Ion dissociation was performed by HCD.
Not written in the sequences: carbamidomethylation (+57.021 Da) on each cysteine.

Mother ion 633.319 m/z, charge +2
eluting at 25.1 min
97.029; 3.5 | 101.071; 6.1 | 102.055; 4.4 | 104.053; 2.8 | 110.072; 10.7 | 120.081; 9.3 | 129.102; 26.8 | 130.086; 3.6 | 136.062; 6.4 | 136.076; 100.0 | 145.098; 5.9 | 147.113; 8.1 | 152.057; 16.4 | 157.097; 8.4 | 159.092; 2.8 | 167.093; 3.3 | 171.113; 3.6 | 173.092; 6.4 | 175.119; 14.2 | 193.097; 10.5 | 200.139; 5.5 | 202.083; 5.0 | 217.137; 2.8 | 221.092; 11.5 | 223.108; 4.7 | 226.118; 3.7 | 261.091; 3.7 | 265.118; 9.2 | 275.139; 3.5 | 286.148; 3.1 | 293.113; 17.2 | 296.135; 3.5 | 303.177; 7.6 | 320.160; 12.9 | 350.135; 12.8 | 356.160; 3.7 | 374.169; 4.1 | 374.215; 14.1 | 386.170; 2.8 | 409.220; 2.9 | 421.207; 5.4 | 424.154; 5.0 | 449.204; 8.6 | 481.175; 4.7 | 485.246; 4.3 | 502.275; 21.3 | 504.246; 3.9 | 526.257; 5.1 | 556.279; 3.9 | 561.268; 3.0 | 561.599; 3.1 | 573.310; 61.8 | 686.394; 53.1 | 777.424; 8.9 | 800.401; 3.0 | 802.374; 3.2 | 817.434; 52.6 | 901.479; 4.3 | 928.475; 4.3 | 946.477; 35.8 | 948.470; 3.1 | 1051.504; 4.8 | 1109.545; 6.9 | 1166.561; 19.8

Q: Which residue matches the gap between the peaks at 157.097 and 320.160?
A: The separation is 163.063, consistent with tyrosine (Y) at residue mass 163.063.

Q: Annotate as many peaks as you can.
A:
- 101.071: imm. Q
- 102.055: imm. E
- 104.053: imm. M
- 129.102: a2
- 136.076: imm. Y
- 157.097: b2
- 175.119: y1
- 193.097: internal-GY-CO
- 221.092: internal-GY
- 261.091: internal-EM
- 265.118: internal-YE-CO
- 286.148: y2-NH3
- 293.113: internal-YE
- 303.177: y2
- 320.160: b3
- 350.135: internal-GYE
- 374.215: y3
- 409.220: y7^2
- 421.207: a4
- 424.154: internal-YEM
- 449.204: b4
- 481.175: internal-GYEM
- 485.246: y4-NH3
- 502.275: y4
- 556.279: y5-NH3
- 573.310: y5
- 686.394: y6
- 800.401: y7-NH3
- 817.434: y7
- 928.475: y8-H2O
- 946.477: y8
- 1109.545: y9
- 1166.561: y10

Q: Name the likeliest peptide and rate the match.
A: VGYEMLAQAQR - 0.99

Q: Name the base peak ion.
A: m/z 136.076 is assigned as imm. Y, that is, the immonium ion of tyrosine.